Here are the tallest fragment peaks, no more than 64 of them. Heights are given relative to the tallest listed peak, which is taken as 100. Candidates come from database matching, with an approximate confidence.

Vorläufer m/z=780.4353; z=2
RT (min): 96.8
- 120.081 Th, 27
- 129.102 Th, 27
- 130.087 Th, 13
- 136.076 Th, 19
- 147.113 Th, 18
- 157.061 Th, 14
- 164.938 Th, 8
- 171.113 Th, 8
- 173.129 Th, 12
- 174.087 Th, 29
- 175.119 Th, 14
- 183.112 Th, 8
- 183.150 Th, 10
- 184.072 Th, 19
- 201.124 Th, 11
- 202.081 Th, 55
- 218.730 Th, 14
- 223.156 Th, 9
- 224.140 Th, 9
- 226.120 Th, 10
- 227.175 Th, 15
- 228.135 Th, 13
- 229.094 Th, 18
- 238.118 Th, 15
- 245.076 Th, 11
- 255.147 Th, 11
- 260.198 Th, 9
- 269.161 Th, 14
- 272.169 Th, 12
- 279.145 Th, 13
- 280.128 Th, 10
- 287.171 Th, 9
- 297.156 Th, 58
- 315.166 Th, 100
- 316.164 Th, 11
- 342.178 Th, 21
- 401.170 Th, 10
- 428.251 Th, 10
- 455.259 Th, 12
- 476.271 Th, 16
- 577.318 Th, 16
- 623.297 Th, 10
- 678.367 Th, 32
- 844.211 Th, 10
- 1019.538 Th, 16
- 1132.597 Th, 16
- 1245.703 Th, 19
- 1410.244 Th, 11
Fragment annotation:
147.11 y1 +K
260.20 y2 +I
476.27 y4 +SE
577.32 y5 +T
678.37 y6 +T
1019.54 y9 +NNI
1245.70 y11 +LL
202.08 b2 +NS
315.17 b3 +I
428.25 b4 +L
129.10 y1-H2O
130.09 y1-NH3
184.07 b2-H2O
297.16 b3-H2O
174.09 a2
287.17 a3
173.13 int SI-CO
183.11 int SI-H2O
201.12 int SI
227.18 int IL
228.14 int LN
229.09 int NN
342.18 int LNN
455.26 int LLNN
Assignment: NSILLNNITTSEIK
Match confidence: 99%
Other contenders: none close
PTMs: none
Monoisotopic mass: 1558.8566 Da
Error: -0.4 ppm
Matched intensity: 65%
Bond coverage: 9 of 13
Protein match: Glycosyl transferase (PMI3191, B4F147)
Organism: Proteus mirabilis

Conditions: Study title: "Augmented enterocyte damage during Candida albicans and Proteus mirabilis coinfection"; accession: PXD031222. Species listed for the study: Candida albicans and Proteus mirabilis HI4320. Recorded for this sample: strain: HI4320; medium: KBM cell culture medium; treatment: none (unconditioned medium); time: 5 h. The enzyme used for digestion was trypsin. Data were collected on Q Exactive HF.